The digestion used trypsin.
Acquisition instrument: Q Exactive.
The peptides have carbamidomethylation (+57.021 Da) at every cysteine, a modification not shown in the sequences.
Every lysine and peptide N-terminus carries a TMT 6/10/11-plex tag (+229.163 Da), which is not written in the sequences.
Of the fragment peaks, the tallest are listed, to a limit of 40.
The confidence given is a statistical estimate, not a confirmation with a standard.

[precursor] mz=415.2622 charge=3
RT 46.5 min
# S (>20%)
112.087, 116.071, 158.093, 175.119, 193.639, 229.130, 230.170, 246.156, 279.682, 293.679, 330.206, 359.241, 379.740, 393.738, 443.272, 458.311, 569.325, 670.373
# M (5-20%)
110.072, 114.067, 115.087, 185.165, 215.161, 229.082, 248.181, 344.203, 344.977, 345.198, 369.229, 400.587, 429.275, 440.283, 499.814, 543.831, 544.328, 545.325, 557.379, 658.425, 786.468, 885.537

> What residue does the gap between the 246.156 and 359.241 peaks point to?
That is a gap of 113.085, so it matches leucine or isoleucine (L/I) (residue mass 113.084).

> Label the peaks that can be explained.
- y1, 175.119
- y4, 458.311
- b6^2, 443.272
- y3, 359.241
- y1-NH3, 158.093
- b5^2, 393.738
- y2-NH3, 229.130
- b3^2, 293.679
- y2, 246.156
- b3-NH3, 569.325
- intact tag, 230.170
- b1^2, 193.639
- immonium R-NH3, 112.087
- b4-NH3, 670.373
- b4^2, 344.203
- b2-NH3, 440.283
- y5, 557.379
- b5, 786.468
- y6, 658.425
- b7^2, 499.814
- b6, 885.537

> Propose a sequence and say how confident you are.
RAETVVIAR (near certain, 99%)

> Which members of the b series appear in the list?
b1, b3, b4, b5, b6 and b7.

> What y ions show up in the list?
y1, y2, y3, y4, y5 and y6.

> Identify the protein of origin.
Pregnancy zone protein-like (PZP, A0ABI7YCX2), residues 121 to 129.

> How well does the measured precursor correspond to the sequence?
Theoretical m/z = 415.2610, thus error = +2.9 ppm.